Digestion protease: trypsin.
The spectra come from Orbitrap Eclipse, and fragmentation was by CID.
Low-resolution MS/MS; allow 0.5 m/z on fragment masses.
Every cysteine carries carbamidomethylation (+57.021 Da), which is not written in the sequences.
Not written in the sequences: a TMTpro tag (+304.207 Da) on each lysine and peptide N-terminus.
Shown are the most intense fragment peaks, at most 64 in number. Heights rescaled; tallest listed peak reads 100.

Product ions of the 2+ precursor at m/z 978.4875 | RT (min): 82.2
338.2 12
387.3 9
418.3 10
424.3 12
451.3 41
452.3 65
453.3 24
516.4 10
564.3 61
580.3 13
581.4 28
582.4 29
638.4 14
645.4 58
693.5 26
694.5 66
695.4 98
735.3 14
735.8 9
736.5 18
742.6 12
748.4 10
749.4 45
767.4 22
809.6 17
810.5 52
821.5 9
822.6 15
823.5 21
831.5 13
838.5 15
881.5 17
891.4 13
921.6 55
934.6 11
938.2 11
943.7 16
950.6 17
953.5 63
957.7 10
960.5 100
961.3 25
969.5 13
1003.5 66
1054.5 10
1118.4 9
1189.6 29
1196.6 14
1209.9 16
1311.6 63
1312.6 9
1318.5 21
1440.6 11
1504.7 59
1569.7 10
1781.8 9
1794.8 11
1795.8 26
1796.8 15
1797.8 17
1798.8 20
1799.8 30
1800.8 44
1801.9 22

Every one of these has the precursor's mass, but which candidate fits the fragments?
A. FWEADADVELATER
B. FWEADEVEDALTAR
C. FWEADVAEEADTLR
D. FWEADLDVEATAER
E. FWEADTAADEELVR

FWEADTAADEELVR, option E. b and y ions that find a matching peak: 11 for A, 11 for B, 11 for C, 11 for D and 21 for E.

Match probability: 99%
Labelled peaks: [(387.3, "y_3"), (424.3, "a_1"), (452.3, "b_1"), (453.3, "b_1 isotope"), (516.4, "y_4"), (638.4, "b_2"), (645.4, "y_5"), (749.4, "b_3-H2O"), (767.4, "b_3"), (810.5, "a_4"), (831.5, "y_7"), (838.5, "b_4"), (953.5, "b_5"), (969.5, "precursor-H2O++"), (1003.5, "y_9"), (1054.5, "b_6"), (1118.4, "y_10"), (1189.6, "y_11"), (1196.6, "b_8"), (1311.6, "b_9"), (1312.6, "b_9 isotope"), (1318.5, "y_12"), (1440.6, "b_10"), (1504.7, "y_13"), (1569.7, "b_11"), (1781.8, "b_13")]